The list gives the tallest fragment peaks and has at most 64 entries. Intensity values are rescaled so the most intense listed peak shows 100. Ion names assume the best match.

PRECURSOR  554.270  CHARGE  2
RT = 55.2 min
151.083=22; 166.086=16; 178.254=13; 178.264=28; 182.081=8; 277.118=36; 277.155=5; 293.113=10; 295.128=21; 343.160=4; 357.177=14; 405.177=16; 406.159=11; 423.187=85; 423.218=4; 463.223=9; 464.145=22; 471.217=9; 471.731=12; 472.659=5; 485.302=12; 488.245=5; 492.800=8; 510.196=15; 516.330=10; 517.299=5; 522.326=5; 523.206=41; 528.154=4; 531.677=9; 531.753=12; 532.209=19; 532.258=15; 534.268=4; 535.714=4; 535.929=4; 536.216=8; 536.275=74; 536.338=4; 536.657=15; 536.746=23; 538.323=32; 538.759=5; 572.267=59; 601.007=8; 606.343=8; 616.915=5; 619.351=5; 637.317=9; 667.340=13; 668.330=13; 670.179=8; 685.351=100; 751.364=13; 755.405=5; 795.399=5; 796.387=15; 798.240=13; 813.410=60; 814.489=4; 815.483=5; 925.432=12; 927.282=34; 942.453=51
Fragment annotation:
- y1 +F, 166.086
- y2 +E, 295.128
- y3 +Q, 423.187
- y4 +L, 536.275
- y5 +T, 637.317
- y6 +N, 751.364
- b3 +VEQ, 357.177
- b4 +N, 471.217
- b5 +T, 572.267
- b6 +L, 685.351
- b7 +Q, 813.410
- b8 +E, 942.453
- y2-H2O, 277.118
- y3-H2O, 405.177
- y3-NH3, 406.159
- b6-H2O, 667.340
- b6-NH3, 668.330
- b7-H2O, 795.399
- b7-NH3, 796.387
- b8-NH3, 925.432
Shortlist:
  VEQNTLQEF 99%
Molecular formula: C48H74N12O18; Calculated mass: 1106.5244 Da; Share of listed intensity explained: 56%; Bonds covered: 6 of 8; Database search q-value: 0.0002; From protein: SH3 domain-binding glutamic acid-rich-like protein 3 (SH3BGRL3, Q9H299); Residues: 81-89; Taxon: Homo sapiens; Measured neutral mass: 1106.525 Da; Stretches of unproven order: V1-Q3

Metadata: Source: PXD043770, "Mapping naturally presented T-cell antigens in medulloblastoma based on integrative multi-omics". The material is from Homo sapiens. The peptides went into the measurement without being digested by a protease. Instrument: Orbitrap Fusion Lumos; fragmentation: CID.